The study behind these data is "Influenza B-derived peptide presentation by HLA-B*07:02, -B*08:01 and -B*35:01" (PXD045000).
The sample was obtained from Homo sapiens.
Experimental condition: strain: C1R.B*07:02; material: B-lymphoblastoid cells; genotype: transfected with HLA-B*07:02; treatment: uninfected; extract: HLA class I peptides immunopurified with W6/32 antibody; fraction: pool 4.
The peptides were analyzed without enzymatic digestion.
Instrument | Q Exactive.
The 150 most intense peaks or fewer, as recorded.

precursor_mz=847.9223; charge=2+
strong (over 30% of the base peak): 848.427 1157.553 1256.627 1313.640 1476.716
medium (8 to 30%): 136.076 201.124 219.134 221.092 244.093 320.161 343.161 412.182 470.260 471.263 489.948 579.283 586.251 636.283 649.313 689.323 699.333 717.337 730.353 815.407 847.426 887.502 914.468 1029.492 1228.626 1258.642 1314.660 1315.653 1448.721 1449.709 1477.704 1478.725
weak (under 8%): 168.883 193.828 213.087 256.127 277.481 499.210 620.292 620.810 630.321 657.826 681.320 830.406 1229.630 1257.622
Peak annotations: 219.134 y2, 815.407 b7, 914.468 b8, 1029.492 b9, 1157.553 b10, 579.283 b10^2+, 1256.627 b11, 1313.640 b12, 1476.716 b13, 201.124 y2-H2O, 649.313 y6-NH3, 620.292 b11-NH3^2+, 730.353 b13-NH3^2+, 1228.626 a11, 1448.721 a13, 221.092 int GY, 244.093 int DQ, 320.161 int VGY, 343.161 int QVD, 136.076 immonium Y, 1229.630 a11 13C, 1257.622 b11 13C
Proposed sequence: SRSELNQVDQVGYVT - high
Molecular formula: C71H115N21O27
Error: +1.7 ppm
Intensity explained: 54%
Bond coverage: 7 of 14
Protein: Matrix metalloproteinase-9 (MMP9, P14780)
Protein's organism: Homo sapiens